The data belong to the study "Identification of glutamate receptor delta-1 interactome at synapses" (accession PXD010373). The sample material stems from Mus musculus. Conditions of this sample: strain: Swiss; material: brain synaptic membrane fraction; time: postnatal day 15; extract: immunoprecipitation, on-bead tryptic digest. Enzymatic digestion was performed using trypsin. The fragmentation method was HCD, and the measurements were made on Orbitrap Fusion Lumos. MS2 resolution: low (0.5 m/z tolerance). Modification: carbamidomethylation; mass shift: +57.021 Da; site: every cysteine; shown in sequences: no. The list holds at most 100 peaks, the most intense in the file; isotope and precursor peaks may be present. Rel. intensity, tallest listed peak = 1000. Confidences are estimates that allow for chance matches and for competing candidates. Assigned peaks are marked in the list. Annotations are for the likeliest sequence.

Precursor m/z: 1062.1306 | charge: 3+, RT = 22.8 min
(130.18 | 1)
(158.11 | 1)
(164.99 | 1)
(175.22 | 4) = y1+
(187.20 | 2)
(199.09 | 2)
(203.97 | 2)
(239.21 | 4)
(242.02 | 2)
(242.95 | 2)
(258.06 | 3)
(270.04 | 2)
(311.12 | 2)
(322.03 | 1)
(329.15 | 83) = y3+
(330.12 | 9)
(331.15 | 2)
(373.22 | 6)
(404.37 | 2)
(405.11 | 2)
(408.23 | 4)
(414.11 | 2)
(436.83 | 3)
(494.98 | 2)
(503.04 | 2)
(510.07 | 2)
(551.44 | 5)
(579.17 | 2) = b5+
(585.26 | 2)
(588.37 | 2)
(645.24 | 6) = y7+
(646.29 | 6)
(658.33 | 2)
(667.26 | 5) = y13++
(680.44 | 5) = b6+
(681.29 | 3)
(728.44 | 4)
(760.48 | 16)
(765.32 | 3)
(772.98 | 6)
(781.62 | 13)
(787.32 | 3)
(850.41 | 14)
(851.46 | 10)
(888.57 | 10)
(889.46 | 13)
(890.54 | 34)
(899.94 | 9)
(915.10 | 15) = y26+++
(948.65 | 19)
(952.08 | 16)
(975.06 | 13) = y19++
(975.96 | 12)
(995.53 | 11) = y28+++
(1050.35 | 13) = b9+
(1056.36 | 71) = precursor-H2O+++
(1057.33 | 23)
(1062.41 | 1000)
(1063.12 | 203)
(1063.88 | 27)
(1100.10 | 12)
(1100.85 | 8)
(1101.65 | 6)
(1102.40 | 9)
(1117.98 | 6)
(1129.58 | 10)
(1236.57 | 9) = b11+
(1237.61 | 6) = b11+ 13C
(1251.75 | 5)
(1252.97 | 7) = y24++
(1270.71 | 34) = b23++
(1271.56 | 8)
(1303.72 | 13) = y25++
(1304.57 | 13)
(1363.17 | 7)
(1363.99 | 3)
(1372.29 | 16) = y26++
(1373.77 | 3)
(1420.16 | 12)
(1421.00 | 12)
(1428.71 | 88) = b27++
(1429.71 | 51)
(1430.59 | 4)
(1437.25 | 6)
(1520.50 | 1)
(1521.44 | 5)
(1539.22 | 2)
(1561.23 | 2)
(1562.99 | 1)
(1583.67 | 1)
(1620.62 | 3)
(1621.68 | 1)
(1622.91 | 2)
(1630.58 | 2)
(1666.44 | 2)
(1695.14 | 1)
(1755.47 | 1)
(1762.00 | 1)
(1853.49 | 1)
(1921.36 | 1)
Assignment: LSLQHTQQNADGQEDGESERNSDGSGDPGR - 90%
Modifications: none | Formula: C123H194N44O56 | Error: +0.5 ppm | Intensity explained: 19% | Cleavages seen: 10 of 29 | Protein match: Carboxyl-terminal PDZ ligand of neuronal nitric oxide synthase protein (Nos1ap, Q9D3A8) | Protein positions: 166-195 | Protein's organism: Mus musculus | Observed mass: 3183.370 Da | Order not shown by the fragments: L1-S2, L3-Q4, Q7-N9, A10-D11, G12-E17, S18-D23, G24-D27, P28-G29